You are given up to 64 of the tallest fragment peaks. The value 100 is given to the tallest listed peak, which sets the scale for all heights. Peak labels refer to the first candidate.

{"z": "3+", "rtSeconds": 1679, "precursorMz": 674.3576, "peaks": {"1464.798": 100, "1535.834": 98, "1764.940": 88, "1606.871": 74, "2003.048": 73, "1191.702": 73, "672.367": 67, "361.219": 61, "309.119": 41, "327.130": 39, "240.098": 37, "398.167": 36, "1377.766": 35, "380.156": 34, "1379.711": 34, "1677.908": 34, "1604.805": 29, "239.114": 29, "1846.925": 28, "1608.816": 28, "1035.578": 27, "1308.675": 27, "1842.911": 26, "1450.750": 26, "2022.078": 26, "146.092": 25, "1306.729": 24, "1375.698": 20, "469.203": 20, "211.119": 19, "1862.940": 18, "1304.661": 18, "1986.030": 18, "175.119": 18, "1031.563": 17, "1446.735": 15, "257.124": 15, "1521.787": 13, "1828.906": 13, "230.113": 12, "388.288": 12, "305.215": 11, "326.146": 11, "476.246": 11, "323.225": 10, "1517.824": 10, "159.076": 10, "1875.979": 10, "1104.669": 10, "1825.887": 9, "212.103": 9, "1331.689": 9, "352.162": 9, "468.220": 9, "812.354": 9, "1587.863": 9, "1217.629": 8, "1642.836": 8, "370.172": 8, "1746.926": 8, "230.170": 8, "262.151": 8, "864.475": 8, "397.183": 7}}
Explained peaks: 175.119 (y1), 262.151 (y2), 361.219 (y3), 476.246 (y4), 672.367 (y6), 1104.669 (y7), 1191.702 (y8), 1306.729 (y9), 1377.766 (y10), 1464.798 (y11), 1535.834 (y12), 1606.871 (y13), 1677.908 (y14), 1764.940 (y15), 257.124 (b2), 230.113 (y4-NH3++), 1517.824 (y12-H2O), 1746.926 (y15-H2O), 1875.979 (y16-NH3), 239.114 (b2-H2O), 240.098 (b2-NH3), 326.146 (b3-H2O), 327.130 (b3-NH3), 397.183 (b4-H2O), 398.167 (b4-NH3), 468.220 (b5-H2O), 469.203 (b5-NH3), 812.354 (b9-H2O), 1331.689 (b11-H2O), 1642.836 (b14-H2O), 159.076 (int SA), 305.215 (tag ion)
Putative peptide: QQSAAASADSK[+304.2071]PVDVSR (prob. 99%)
PTMs: a TMTpro tag on K11
Chemical formula: C77[13C]7H142N24[15N]2O31
Calculated mass: 2020.0510 Da
Precursor error: -0.0 ppm
Share of listed intensity explained: 60%
Species: Rattus norvegicus
Neutral mass: 2020.051 Da
Order not shown by the fragments: P12-V13

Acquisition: In terms of species, the sample is from Rattus norvegicus. Young adult (8 weeks) and aged (70 weeks) rats received ethanol or water by gavage every other day ten times, then were tested for spatial memory and behavioral flexibility. Hippocampal proteomes and phosphoproteomes were compared between ethanol- and water-treated rats within each age group using TMTpro multiplexing, with one plex per age group fractionated into many runs. The sample: material: hippocampus; time: aged (70 weeks old at start); tmt mix: ethanol gavage and water gavage rats; fraction: 10. The protein sample was treated with trypsin for digestion. Acquisition instrument: Q Exactive HF.